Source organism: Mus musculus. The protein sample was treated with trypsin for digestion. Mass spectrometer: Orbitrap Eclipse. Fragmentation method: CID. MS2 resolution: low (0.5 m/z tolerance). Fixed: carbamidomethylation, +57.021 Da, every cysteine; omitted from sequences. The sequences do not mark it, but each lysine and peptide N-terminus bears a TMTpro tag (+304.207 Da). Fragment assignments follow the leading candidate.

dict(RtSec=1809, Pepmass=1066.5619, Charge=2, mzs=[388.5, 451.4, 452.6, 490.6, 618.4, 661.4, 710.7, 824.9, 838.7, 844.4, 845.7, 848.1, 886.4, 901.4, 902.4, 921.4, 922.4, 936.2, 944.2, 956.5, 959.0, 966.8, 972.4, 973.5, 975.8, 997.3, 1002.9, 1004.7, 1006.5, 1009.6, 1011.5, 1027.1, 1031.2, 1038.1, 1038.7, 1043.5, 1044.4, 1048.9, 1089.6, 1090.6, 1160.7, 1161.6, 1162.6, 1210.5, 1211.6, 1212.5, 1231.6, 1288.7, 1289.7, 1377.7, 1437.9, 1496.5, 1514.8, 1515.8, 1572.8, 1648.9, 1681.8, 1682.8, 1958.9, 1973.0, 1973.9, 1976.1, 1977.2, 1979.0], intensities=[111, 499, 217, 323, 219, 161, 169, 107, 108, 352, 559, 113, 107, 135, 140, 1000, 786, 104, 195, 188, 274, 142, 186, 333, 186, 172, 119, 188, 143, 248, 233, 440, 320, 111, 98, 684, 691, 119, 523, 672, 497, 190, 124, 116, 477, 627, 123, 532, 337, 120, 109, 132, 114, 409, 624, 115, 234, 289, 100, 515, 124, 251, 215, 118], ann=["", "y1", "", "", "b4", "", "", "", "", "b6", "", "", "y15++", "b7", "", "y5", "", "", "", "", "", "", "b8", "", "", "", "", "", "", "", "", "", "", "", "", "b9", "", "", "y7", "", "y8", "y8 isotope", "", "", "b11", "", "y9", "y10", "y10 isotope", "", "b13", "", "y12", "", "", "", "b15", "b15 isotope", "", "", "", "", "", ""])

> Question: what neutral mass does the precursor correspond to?
It comes to 2131.109 Da, via (m/z − 1.00728) × 2.

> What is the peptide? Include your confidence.
GQAGPEGAAPAPEEDK
Posterior probability: 99%

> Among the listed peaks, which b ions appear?
b4, b6, b7, b8, b9, b11, b13 and b15.

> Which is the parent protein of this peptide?
Hypoxia up-regulated protein 1 (Hyou1, Q9JKR6), residues 670 to 685.

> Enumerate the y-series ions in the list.
y1, y5, y7, y8, y9, y10, y12 and y15.

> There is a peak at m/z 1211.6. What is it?
The ion b11 accounts for m/z 1211.6: the first 11 residues (GQAGPEGAAPA), charge 1+.